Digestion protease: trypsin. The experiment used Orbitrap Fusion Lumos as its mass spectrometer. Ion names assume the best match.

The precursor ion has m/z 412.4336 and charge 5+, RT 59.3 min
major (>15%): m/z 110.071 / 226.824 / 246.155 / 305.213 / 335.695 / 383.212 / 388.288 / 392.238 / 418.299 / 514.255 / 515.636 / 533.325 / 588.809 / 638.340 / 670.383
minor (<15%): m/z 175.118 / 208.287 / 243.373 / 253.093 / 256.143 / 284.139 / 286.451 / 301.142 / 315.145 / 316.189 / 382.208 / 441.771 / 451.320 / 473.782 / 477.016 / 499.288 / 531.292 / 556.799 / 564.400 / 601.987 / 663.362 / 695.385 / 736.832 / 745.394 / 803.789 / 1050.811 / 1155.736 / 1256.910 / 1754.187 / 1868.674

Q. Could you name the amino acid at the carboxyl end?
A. Arginine (R)

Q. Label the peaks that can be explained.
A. y1 at 175.118; y2 at 246.155; y3 at 383.212; y4 at 514.255; y5^2 at 473.782; y5^3 at 316.189; y6^2 at 531.292; y7^2 at 588.809; y8^2 at 638.340; b1 at 418.299; b2 at 533.325; b3 at 670.383; b3^2 at 335.695; b4^2 at 392.238; b5^2 at 441.771; b6^2 at 499.288; b7^2 at 556.799; b8^3 at 515.636; N[Deamidated]H internal at 253.093; DDK[TMTpro] internal at 663.362; imm H at 110.071; whole tag at 305.213

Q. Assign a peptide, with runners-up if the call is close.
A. [TMTpro]-LN[Deamidated]HLVDDK[TMTpro]MHAR (confidence 0.99)

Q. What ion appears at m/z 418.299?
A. What appears at m/z 418.299 is b1, namely the first residue (L), charge 1+.